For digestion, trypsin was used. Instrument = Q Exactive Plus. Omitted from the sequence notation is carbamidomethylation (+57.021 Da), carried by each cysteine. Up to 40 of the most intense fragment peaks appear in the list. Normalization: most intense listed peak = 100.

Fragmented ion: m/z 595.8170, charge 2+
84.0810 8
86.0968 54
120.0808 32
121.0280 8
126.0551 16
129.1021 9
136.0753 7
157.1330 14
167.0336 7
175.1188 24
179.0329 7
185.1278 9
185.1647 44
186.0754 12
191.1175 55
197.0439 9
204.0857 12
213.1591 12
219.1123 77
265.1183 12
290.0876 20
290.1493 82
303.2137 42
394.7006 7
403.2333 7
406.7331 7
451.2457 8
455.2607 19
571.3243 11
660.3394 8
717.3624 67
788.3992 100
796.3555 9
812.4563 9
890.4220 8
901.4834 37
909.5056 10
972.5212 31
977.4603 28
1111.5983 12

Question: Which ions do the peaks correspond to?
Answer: [(788.40, "y7"), (290.15, "b3"), (219.11, "b2"), (717.36, "y6"), (191.12, "a2"), (86.10, "imm. L/I"), (303.21, "y2"), (901.48, "y8"), (120.08, "imm. F"), (972.52, "y9"), (175.12, "y1"), (157.13, "AL-CO internal"), (185.13, "AL internal"), (451.25, "y8^2"), (660.34, "y5"), (84.08, "imm. K-NH3"), (403.23, "b4"), (394.70, "y7^2")]

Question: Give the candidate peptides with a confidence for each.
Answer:
1. AFALAGNQDKR (prob. 99%)

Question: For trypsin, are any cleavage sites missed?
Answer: Cleavage was missed after K10, for a total of 1.

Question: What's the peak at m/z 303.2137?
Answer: You are looking at y2 at m/z 303.2137, which corresponds to the last 2 residues (KR), charge 1+.

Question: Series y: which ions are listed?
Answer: y1, y2, y5, y6, y7, y8 and y9.